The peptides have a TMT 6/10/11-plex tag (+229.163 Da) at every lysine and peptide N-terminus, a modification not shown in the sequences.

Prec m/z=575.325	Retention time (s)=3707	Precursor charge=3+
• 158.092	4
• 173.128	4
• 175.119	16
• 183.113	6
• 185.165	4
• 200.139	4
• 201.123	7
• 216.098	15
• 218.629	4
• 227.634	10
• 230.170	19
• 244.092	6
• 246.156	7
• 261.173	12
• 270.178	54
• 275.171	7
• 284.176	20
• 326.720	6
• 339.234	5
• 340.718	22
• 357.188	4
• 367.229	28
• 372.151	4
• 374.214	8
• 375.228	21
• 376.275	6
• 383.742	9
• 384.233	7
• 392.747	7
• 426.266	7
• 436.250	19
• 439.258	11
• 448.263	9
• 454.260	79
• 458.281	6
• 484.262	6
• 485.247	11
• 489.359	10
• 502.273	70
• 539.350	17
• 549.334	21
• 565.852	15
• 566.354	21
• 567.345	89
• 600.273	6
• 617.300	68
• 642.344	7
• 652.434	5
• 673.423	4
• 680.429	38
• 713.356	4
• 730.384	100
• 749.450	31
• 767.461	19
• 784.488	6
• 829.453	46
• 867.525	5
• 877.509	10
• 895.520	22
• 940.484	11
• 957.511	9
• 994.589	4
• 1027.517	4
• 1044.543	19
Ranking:
  HSILSQVLDQQAR: very strong
Molecular formula: C71[13C]4H127N22[15N]O23; Matched intensity: 85%; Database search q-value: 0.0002; Organism: Drosophila melanogaster; Measured neutral mass: 1722.953 Da; Stretches of unproven order: none
Marked peaks: y6 at 730.384, b3 at 567.345, b2 at 454.260, y4 at 502.273, y5 at 617.300, y7 at 829.453, b4 at 680.429, b5-H2O at 749.450, b1 at 367.229, b6 at 895.520, b4++ at 340.718, b5-H2O++ at 375.228, b3-H2O at 549.334, b3++ at 284.176, y9 at 1044.543, b2-H2O at 436.250, b5 at 767.461, whole tag at 230.170, a3 at 539.350, y1 at 175.119, SQ internal at 216.098, b6-H2O++ at 439.258, y8-NH3 at 940.484, y4-NH3 at 485.247, b2++ at 227.634, b6-H2O at 877.509, b6++ at 448.263, y8 at 957.511, y3 at 374.214, b5++ at 384.233, y2 at 246.156, b3-H2O++ at 275.171, a2 at 426.266, SI internal at 201.123, y5-NH3 at 600.273, y4-H2O at 484.262, DQ internal at 244.092, SI-H2O internal at 183.113, a4 at 652.434, a1 at 339.234, a6 at 867.525, y3-NH3 at 357.188, DQQ internal at 372.151, y6-NH3 at 713.356, b7 at 994.589, y1-NH3 at 158.092, b2-H2O++ at 218.629, SI-CO internal at 173.128, y9-NH3 at 1027.517

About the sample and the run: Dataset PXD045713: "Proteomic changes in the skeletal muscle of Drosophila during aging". Material from Drosophila melanogaster was analysed. The protease used was trypsin. Instrument: Orbitrap Fusion, HCD.